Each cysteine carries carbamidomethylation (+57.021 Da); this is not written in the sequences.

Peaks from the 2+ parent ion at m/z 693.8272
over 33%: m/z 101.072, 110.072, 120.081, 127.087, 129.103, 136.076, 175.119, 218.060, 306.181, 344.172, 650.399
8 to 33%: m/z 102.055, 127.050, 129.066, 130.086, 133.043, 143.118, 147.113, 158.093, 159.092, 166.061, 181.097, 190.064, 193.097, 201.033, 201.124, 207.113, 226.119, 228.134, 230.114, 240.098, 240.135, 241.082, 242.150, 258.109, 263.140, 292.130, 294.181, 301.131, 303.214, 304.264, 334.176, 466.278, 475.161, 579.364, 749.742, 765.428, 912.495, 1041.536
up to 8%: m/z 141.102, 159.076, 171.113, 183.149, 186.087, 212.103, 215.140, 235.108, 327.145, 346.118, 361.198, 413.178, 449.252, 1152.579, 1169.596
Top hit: GCQEFDAIYKR
Chance of being right: 99%
Mods: only the fixed ones
Chemical formula: C60H91N17O19S
Monoisotopic mass: 1385.6398 Da
Share of listed intensity explained: 44%
Bond coverage: 9 of 10
Measured neutral mass: 1385.640 Da
Assignments: 175.119: y1, 303.214: y2, 466.278: y3, 579.364: y4, 650.399: y5, 765.428: y6, 912.495: y7, 1041.536: y8, 1169.596: y9, 218.060: b2, 346.118: b3, 475.161: b4, 158.093: y1-NH3, 449.252: y3-NH3, 1152.579: y9-NH3, 190.064: a2, 101.072: immonium Q, 102.055: immonium E, 120.081: immonium F, 133.043: immonium C(cam), 136.076: immonium Y

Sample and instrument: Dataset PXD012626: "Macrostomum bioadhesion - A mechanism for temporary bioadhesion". The sample was obtained from Macrostomum lignano. Footprint, tail tissue or PNA pull-down proteins reduced (DTT), alkylated (iodoacetamide), digested with trypsin, chymotrypsin, V8, LysC or LysN, ZipTip C18 cleanup; nano-HPLC C18 column coupled to Q Exactive. Conditions of this sample: strain: DV1. Protein digestion was performed with trypsin. Measured on Q Exactive (HCD).